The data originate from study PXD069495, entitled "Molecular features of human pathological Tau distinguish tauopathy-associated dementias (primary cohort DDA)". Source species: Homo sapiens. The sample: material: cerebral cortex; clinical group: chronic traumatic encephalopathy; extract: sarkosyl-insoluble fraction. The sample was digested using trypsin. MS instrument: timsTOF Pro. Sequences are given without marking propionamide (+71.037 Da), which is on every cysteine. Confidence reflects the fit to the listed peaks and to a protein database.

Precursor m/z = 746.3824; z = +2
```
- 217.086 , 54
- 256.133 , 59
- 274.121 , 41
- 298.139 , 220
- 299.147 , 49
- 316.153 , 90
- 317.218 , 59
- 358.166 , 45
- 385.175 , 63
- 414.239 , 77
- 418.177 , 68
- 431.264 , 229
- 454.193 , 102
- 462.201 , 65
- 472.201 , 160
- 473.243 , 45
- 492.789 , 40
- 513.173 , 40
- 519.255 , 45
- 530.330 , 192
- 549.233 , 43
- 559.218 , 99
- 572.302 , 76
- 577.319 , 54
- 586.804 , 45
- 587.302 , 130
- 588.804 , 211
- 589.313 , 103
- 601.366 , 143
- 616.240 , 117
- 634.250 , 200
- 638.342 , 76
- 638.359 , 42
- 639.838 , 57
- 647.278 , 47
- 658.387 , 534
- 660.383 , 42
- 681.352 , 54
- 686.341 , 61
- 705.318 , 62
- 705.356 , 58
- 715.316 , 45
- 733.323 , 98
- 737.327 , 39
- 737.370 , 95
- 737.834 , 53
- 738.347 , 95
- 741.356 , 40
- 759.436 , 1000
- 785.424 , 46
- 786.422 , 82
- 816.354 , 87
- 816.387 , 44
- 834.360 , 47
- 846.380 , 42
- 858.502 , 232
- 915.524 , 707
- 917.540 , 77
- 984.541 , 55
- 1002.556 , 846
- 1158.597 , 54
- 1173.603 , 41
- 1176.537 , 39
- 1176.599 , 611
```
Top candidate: DTVCSGVTGAVNVAK
Confidence: 99%
Elemental formula: C61H106N18O23S | Bonds covered: 11 of 14 | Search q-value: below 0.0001 | Order not fixed by the main ion series: D1-T2, V13-K15
Fragment annotation:
```
- 217.086 , 54 = ?
- 256.133 , 59 = ?
- 274.121 , 41 = int(VC)
- 298.139 , 220 = b3-H2O
- 299.147 , 49 = ?
- 316.153 , 90 = b3
- 317.218 , 59 = y3
- 358.166 , 45 = ?
- 385.175 , 63 = ?
- 414.239 , 77 = y4-NH3
- 418.177 , 68 = int(VCSG)
- 431.264 , 229 = y4
- 454.193 , 102 = ?
- 462.201 , 65 = int(TVCS)
- 472.201 , 160 = ?
- 473.243 , 45 = ?
- 492.789 , 40 = ?
- 513.173 , 40 = ?
- 519.255 , 45 = ?
- 530.330 , 192 = y5
- 549.233 , 43 = ?
- 559.218 , 99 = b5-H2O
- 572.302 , 76 = ?
- 577.319 , 54 = ?
- 586.804 , 45 = ?
- 587.302 , 130 = ?
- 588.804 , 211 = y12++
- 589.313 , 103 = ?
- 601.366 , 143 = y6
- 616.240 , 117 = b6-H2O
- 634.250 , 200 = b6
- 638.342 , 76 = y13++
- 638.359 , 42 = ?
- 639.838 , 57 = ?
- 647.278 , 47 = ?
- 658.387 , 534 = y7
- 660.383 , 42 = ?
- 681.352 , 54 = ?
- 686.341 , 61 = ?
- 705.318 , 62 = ?
- 705.356 , 58 = ?
- 715.316 , 45 = ?
- 733.323 , 98 = b7
- 737.327 , 39 = ?
- 737.370 , 95 = precursor-H2O++
- 737.834 , 53 = ?
- 738.347 , 95 = ?
- 741.356 , 40 = ?
- 759.436 , 1000 = y8
- 785.424 , 46 = ?
- 786.422 , 82 = ?
- 816.354 , 87 = b8-H2O
- 816.387 , 44 = ?
- 834.360 , 47 = b8
- 846.380 , 42 = ?
- 858.502 , 232 = y9
- 915.524 , 707 = y10
- 917.540 , 77 = ?
- 984.541 , 55 = y11-H2O
- 1002.556 , 846 = y11
- 1158.597 , 54 = y12-H2O
- 1173.603 , 41 = ?
- 1176.537 , 39 = ?
- 1176.599 , 611 = y12
```